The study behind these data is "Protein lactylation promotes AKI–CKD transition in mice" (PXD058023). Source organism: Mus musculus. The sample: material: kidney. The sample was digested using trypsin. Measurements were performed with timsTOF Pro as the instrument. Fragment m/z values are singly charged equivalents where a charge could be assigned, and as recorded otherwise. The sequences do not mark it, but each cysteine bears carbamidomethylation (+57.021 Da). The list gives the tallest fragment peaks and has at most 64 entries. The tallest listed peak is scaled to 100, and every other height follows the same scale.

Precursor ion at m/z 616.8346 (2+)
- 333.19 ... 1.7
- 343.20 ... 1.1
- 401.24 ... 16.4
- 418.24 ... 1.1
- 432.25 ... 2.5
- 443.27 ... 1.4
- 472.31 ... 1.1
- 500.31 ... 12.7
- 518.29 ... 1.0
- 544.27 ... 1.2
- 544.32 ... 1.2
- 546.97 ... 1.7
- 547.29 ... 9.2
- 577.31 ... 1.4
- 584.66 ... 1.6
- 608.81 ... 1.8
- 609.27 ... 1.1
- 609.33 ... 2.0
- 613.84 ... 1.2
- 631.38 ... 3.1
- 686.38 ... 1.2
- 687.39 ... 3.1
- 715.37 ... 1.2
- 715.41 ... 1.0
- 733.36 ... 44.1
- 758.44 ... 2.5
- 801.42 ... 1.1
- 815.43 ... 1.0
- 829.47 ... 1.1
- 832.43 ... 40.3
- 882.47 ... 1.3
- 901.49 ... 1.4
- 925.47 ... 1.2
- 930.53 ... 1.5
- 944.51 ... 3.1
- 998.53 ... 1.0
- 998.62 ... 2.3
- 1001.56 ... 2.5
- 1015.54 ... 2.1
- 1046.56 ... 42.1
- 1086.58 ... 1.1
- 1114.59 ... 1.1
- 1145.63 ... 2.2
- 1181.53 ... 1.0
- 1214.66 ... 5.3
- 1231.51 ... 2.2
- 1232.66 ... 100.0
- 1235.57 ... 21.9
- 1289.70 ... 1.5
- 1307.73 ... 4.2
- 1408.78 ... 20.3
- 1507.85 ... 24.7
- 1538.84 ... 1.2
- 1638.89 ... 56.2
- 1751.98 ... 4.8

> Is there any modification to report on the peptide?
Reportable modification: yes; hydroxyisobutyrylation on K3.

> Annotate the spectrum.
y3	333.19
b3	401.24
y4	432.25
a4	472.31
b4	500.31
y5	547.29
b5	686.38
y6	733.36
b6	801.42
y7	832.43
b7-18	882.47
y8	1046.56
y9	1145.63
precursor	1232.66

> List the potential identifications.
SVK[+86.0368]VWDVGTR (fairly confident)

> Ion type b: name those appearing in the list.
b3, b4, b5 and b6.

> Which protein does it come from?
Superkiller complex protein 8 (Skic8, Q9ERF3), residues 255 to 264.